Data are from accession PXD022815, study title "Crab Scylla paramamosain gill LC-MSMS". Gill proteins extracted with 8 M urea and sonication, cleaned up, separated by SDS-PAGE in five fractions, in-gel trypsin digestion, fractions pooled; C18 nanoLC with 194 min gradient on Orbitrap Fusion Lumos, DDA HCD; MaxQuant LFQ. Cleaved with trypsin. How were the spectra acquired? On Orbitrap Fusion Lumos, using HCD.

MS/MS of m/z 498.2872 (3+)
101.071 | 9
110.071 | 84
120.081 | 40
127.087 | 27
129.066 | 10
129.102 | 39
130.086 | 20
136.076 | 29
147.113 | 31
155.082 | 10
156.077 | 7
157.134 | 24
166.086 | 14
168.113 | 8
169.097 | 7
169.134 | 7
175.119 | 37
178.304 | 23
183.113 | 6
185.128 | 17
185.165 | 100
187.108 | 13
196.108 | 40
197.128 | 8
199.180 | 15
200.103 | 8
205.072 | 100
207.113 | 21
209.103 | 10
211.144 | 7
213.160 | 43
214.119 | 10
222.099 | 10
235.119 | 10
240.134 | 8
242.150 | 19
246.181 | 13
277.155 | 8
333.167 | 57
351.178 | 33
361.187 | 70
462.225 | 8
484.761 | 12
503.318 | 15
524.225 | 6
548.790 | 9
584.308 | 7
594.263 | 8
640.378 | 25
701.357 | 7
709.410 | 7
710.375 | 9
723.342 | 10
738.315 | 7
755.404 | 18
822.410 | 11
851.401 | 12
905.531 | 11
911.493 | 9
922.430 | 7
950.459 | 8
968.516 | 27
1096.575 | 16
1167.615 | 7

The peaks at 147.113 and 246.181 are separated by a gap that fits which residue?
gap=99.068; residue=valine (V); residue mass=99.068

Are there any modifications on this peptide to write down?
No reportable modification.

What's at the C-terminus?
K, lysine.

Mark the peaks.
147.113 -> y1 | 246.181 -> y2 | 503.318 -> y5 | 640.378 -> y6 | 755.404 -> y7 | 911.493 -> y9 | 968.516 -> y10 | 484.761 -> y10^2+ | 1096.575 -> y12 | 548.790 -> y12^2+ | 1167.615 -> y13 | 584.308 -> y13^2+ | 213.160 -> b2 | 129.102 -> y1-H2O | 130.086 -> y1-NH3 | 185.165 -> a2 | 200.103 -> internal-AGA | 214.119 -> internal-GGV | 242.150 -> internal-LAG | 110.071 -> H immonium

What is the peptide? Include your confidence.
  IVLAGAGGVDHGSLVK (99%)

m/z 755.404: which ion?
At m/z 755.404: y7, corresponding to the last 7 residues (DHGSLVK), charge 1+.